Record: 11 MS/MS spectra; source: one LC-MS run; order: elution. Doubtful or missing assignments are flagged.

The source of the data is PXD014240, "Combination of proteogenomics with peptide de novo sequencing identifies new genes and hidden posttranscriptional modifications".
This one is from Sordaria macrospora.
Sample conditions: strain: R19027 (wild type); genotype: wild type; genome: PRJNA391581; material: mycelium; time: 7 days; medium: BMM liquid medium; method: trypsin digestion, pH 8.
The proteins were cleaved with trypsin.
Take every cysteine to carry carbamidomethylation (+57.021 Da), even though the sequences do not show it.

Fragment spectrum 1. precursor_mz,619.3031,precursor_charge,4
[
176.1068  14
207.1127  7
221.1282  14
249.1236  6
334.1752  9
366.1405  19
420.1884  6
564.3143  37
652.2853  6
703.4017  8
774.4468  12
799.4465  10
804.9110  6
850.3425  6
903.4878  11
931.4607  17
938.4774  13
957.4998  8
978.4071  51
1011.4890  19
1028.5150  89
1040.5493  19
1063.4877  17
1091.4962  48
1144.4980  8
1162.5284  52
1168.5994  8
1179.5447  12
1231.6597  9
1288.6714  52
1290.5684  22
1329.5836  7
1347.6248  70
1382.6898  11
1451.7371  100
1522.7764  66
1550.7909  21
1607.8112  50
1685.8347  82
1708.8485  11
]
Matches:
* SVEMHHEQLAQGVPGD(-h2o)NVGFNVK (doubtful, 35%)
Labelled peaks: 564.3143 = y5, 931.4607 = y9, 1028.5150 = y10 +P, 850.3425 = b7, 978.4071 = b8 +Q, 1091.4962 = b9 +L, 1162.5284 = b10 +A, 1290.5684 = b11 +Q, 1347.6248 = b12 +G, 1011.4890 = y10-NH3, 1607.8112 = y16-NH3, 1144.4980 = b10-H2O, 1329.5836 = b12-H2O, 366.1405 = internal PGD(-h2o)N

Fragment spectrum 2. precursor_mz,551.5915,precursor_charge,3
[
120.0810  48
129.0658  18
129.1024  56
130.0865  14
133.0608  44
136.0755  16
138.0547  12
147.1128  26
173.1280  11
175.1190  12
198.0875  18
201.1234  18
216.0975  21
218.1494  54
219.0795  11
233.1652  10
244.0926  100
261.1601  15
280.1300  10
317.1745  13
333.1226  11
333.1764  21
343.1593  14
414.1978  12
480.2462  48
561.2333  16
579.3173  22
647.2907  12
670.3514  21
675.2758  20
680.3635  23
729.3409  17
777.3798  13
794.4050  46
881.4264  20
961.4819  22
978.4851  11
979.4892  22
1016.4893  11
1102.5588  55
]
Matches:
* N(deam)QVAM(ox)NPSNTVFDAK (leaning, 75%)
* NQ(deam)VAM(ox)NPSNTVFDAK (doubtful, 25%)
The doubt is over which residue is modified.
Taxon: Sordaria macrospora
Labelled peaks for the first candidate: 147.1128 = y1 +K, 218.1494 = y2 +A, 333.1764 = y3 +D, 480.2462 = y4 +F, 579.3173 = y5 +V, 680.3635 = y6 +T, 794.4050 = y7 +N, 881.4264 = y8 +S, 978.4851 = y9 +P, 244.0926 = b2 +N(deam)Q, 343.1593 = b3 +V, 414.1978 = b4 +A, 561.2333 = b5 +M(ox), 675.2758 = b6 +N, 129.1024 = y1-H2O, 130.0865 = y1-NH3, 201.1234 = y2-NH3, 777.3798 = y7-NH3, 647.2907 = y12-NH3^2, 216.0975 = a2, 219.0795 = internal AM(ox), 333.1226 = internal AM(ox)N, 120.0810 = immonium F

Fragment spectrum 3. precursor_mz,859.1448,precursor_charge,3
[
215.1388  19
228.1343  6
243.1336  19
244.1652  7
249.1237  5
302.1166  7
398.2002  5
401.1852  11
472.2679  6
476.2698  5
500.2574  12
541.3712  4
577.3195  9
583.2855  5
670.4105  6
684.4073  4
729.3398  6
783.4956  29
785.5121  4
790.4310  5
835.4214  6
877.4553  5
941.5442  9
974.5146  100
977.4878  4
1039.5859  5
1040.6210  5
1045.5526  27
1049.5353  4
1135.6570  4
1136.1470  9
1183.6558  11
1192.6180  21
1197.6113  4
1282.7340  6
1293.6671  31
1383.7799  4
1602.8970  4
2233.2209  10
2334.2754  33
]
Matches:
* IETGVLK(me3)PGM(ox)VVTFAPSNVTTEVK (doubtful, 30%)
Labelled peaks: 476.2698 = y4, 577.3195 = y5 +T, 790.4310 = y7 +NV, 877.4553 = y8 +S, 974.5146 = y9 +P, 1045.5526 = y10 +A, 1192.6180 = y11 +F, 1293.6671 = y12 +T, 243.1336 = b2 +IE, 783.4956 = b7, 1183.6558 = b11, 1282.7340 = b12 +V, 1383.7799 = b13 +T, 215.1388 = a2, 249.1237 = internal TF, 302.1166 = internal PGM(ox), 398.2002 = internal PSNV, 401.1852 = internal PGM(ox)V

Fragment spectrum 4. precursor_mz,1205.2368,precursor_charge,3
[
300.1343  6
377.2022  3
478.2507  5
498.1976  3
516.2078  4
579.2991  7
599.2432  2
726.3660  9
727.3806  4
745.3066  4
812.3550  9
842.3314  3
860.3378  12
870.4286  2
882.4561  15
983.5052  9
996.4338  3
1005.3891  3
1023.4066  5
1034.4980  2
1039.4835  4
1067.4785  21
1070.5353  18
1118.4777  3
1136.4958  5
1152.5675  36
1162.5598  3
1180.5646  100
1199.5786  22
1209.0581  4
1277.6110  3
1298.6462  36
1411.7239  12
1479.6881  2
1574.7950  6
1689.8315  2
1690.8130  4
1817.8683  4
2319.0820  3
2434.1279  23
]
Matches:
* FYTERDPSAIPW(ox)SETGADYIVESTGVFTTTEK (leaning, 75%)
Labelled peaks: 377.2022 = y3 +TEK, 478.2507 = y4 +T, 579.2991 = y5 +T, 726.3660 = y6 +F, 882.4561 = y8 +GV, 983.5052 = y9 +T, 1070.5353 = y10 +S, 1199.5786 = y11 +E, 1298.6462 = y12 +V, 1411.7239 = y13 +I, 1574.7950 = y14 +Y, 1689.8315 = y15 +D, 1817.8683 = y17 +GA, 2434.1279 = y22, 812.3550 = b6, 996.4338 = b8 +PS, 1067.4785 = b9 +A, 1180.5646 = b10 +I, 1277.6110 = b11 +P, 1479.6881 = b12 +W(ox), 2319.0820 = y21-H2O, 1209.0581 = y22-NH3^2, 1162.5598 = b10-H2O, 1039.4835 = a9, 1152.5675 = a10, 300.1343 = internal PW(ox), 516.2078 = internal PW(ox)SE

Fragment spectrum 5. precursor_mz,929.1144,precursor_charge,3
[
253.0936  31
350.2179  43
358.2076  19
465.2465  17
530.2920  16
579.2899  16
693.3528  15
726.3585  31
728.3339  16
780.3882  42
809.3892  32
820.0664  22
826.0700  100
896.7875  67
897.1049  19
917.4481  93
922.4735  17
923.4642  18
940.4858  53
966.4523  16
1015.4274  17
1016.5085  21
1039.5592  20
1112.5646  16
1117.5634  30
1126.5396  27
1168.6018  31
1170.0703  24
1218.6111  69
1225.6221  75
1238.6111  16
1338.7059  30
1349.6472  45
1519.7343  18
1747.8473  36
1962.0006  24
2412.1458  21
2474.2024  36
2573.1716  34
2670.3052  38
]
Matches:
* VIHDNFTIVEGLMTTVHSYTAT(ph)QK (fairly confident, 85%)
* VIHDNFTIVEGLMTTVHSYT(ph)ATQK (doubtful, 15%)
The doubt is over which residue is modified.
Chemical formula: C120H190N31O41PS; Matched intensity: 64%; Taxon: Sordaria macrospora
Labelled peaks for the first candidate: 1015.4274 = y8, 2573.1716 = y22, 350.2179 = b3 +VIH, 465.2465 = b4 +D, 579.2899 = b5 +N, 726.3585 = b6 +F, 940.4858 = b8 +TI, 1039.5592 = b9 +V, 1168.6018 = b10 +E, 1225.6221 = b11 +G, 1338.7059 = b12 +L, 358.2076 = y3-H3PO4, 530.2920 = y5-H3PO4, 693.3528 = y6-H3PO4, 780.3882 = y7-H3PO4, 917.4481 = y8-H3PO4, 1016.5085 = y9-H3PO4, 1117.5634 = y10-H3PO4, 1218.6111 = y11-H3PO4, 1349.6472 = y12-H3PO4, 1962.0006 = y18-H3PO4, 809.3892 = b7-H2O, 922.4735 = b8-H2O, 923.4642 = b8-NH3, 253.0936 = internal HD

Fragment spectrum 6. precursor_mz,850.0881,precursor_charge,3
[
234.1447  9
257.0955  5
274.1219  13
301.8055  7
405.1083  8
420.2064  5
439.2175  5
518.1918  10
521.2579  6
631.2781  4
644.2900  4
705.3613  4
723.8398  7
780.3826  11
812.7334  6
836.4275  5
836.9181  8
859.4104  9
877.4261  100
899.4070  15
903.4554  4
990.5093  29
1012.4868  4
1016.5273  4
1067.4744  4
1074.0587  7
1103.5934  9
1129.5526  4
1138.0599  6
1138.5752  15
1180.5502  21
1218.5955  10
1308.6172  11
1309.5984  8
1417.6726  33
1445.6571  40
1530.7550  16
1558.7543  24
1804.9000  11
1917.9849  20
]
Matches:
* ICEDILSVLDQHLIPSATTGESK + a sodium ion in place of a proton (+21.982 Da) (site open) (fairly confident, 90%)
Taxon: Sordaria macrospora
Labelled peaks: 234.1447 = y2 +SK, 420.2064 = y4 +GE, 521.2579 = y5 +T, 780.3826 = y8 +SAT, 877.4261 = y9 +P, 439.2175 = y9^2, 990.5093 = y10 +I, 1103.5934 = y11 +L, 1804.9000 = y17, 1917.9849 = y18 +L, 1138.0599 = y21^2 +EDI, 274.1219 = b2 +IC, 518.1918 = b4 +ED, 631.2781 = b5 +I, 1180.5502 = b10, 1308.6172 = b11 +Q, 1445.6571 = b12 +H, 1558.7543 = b13 +L, 836.4275 = b14^2 +I, 859.4104 = y9-H2O, 1129.5526 = y21-NH3^2, 1417.6726 = a12, 1530.7550 = a13, 405.1083 = internal CED

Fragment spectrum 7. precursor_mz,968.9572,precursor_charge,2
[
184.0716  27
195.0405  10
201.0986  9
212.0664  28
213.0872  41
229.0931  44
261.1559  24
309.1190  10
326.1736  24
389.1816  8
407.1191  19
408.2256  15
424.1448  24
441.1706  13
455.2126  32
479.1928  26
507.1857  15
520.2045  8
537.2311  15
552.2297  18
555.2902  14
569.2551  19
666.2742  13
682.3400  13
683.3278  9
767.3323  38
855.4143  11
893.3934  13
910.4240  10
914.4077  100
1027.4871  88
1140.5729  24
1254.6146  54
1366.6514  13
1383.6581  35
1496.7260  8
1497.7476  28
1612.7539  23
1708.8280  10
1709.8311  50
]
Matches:
* NNPDLENLLFD(-h2o)DFFNK (tentative, 45%)
* NNPDLENLLFDD(-h2o)FFNK (tentative, 45%)
The doubt is over which residue is modified.
Taxon: Sordaria macrospora
Labelled peaks for the first candidate: 261.1559 = y2 +NK, 408.2256 = y3 +F, 555.2902 = y4 +F, 767.3323 = y6 +D(-h2o)D, 914.4077 = y7 +F, 1027.4871 = y8 +L, 1140.5729 = y9 +L, 1254.6146 = y10 +N, 1383.6581 = y11 +E, 1496.7260 = y12 +L, 1708.8280 = y14 +PD, 229.0931 = b2 +NN, 441.1706 = b4 +PD, 910.4240 = b8, 1366.6514 = y11-NH3, 683.3278 = y11-H2O^2, 212.0664 = b2-NH3, 309.1190 = b3-NH3, 424.1448 = b4-NH3, 537.2311 = b5-NH3, 666.2742 = b6-NH3, 893.3934 = b8-NH3, 201.0986 = a2, 213.0872 = internal PD, 326.1736 = internal PDL, 455.2126 = internal PDLE, 507.1857 = internal FD(-h2o)DF, 569.2551 = internal PDLEN, 682.3400 = internal PDLENL

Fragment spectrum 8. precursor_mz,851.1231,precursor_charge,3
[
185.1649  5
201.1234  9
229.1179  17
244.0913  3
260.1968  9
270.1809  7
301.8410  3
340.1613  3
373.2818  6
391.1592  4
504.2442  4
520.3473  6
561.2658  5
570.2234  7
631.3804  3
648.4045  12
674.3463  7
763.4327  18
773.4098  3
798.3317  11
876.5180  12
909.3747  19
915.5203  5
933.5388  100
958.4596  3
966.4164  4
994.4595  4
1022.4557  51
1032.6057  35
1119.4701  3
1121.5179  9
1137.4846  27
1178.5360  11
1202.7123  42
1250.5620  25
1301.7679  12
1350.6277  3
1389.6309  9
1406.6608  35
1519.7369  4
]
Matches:
* VEPID(-h2o)DM(ox)PAGNIVGLVGIDQFLLK (tentative, 45%)
* VEPIDD(-h2o)M(ox)PAGNIVGLVGIDQFLLK (tentative, 45%)
The doubt is over which residue is modified.
Taxon: Sordaria macrospora
Labelled peaks for the first candidate: 260.1968 = y2 +LK, 373.2818 = y3 +L, 520.3473 = y4 +F, 648.4045 = y5 +Q, 763.4327 = y6 +D, 876.5180 = y7 +I, 933.5388 = y8 +G, 1032.6057 = y9 +V, 1202.7123 = y11 +GL, 1301.7679 = y12 +V, 229.1179 = b2 +VE, 798.3317 = b7, 966.4164 = b9 +PA, 1137.4846 = b11 +GN, 1250.5620 = b12 +I, 1406.6608 = b14 +VG, 1519.7369 = b15 +L, 631.3804 = y5-NH3, 915.5203 = y8-H2O, 1119.4701 = b11-H2O, 1389.6309 = b14-NH3, 201.1234 = a2, 244.0913 = internal DQ, 270.1809 = internal IVG, 340.1613 = internal PAGN, 391.1592 = internal DQF, 504.2442 = internal IDQF, 570.2234 = internal PID(-h2o)DM(ox)

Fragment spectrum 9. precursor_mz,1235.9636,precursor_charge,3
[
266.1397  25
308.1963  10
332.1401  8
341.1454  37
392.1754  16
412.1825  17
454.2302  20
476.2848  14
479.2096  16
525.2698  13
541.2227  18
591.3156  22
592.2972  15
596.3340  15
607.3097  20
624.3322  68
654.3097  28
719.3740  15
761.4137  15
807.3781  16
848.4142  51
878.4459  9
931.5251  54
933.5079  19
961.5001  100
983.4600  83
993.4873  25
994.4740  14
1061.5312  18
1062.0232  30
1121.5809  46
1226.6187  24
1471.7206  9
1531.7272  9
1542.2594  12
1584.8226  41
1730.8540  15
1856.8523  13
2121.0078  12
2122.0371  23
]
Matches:
* VAPDQLPPLPANEELPPAPIDSSIDKW(ox)FFISGASA (doubtful, 35%)
Labelled peaks: 392.1754 = y5, 1531.7272 = y14, 2122.0371 = y20, 1061.5312 = y20^2, 624.3322 = b6, 931.5251 = b9 +PPL, 1471.7206 = b14, 1584.8226 = b15 +L, 983.4600 = y9-H2O, 607.3097 = b6-NH3, 596.3340 = a6, 308.1963 = internal LPP, 341.1454 = internal PDQ, 412.1825 = internal APDQ, 454.2302 = internal PDQL, 476.2848 = internal PPLPA, 541.2227 = internal PANEE, 654.3097 = internal PANEEL

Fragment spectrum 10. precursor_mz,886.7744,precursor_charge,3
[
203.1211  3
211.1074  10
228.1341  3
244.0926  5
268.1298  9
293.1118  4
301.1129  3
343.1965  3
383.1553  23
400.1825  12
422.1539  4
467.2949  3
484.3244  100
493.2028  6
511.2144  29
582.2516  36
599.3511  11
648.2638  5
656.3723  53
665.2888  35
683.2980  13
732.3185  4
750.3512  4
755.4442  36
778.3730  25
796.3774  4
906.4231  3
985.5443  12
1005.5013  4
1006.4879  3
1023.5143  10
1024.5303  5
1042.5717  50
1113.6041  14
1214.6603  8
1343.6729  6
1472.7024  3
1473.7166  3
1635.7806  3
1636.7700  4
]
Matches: no confident match

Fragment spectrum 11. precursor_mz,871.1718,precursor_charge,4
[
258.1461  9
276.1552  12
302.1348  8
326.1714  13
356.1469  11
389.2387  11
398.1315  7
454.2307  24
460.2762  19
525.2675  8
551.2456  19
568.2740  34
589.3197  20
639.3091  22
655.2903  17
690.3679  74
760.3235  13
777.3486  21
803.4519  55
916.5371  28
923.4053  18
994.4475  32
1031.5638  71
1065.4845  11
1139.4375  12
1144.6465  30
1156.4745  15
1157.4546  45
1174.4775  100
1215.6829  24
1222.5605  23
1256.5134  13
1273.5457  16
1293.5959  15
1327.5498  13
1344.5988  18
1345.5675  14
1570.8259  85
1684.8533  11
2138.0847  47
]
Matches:
* YGQSAGNVGD(-h2o)EGGVAPDIQNPEEALDLITEAIEK (doubtful, 35%)
Labelled peaks: 276.1552 = y2 +EK, 389.2387 = y3 +I, 460.2762 = y4 +A, 589.3197 = y5 +E, 690.3679 = y6 +T, 803.4519 = y7 +I, 916.5371 = y8 +L, 1031.5638 = y9 +D, 1144.6465 = y10 +L, 1215.6829 = y11 +A, 1570.8259 = y14 +PEE, 1684.8533 = y15 +N, 2138.0847 = y19, 777.3486 = b8, 1174.4775 = b13, 1273.5457 = b14 +V, 258.1461 = y2-H2O, 760.3235 = b8-NH3, 1156.4745 = b13-H2O, 1157.4546 = b13-NH3, 1256.5134 = b14-NH3, 1327.5498 = b15-NH3, 302.1348 = internal TEA, 326.1714 = internal PDI, 356.1469 = internal PEE, 454.2307 = internal PDIQ, 568.2740 = internal PDIQN, 655.2903 = internal PEEALD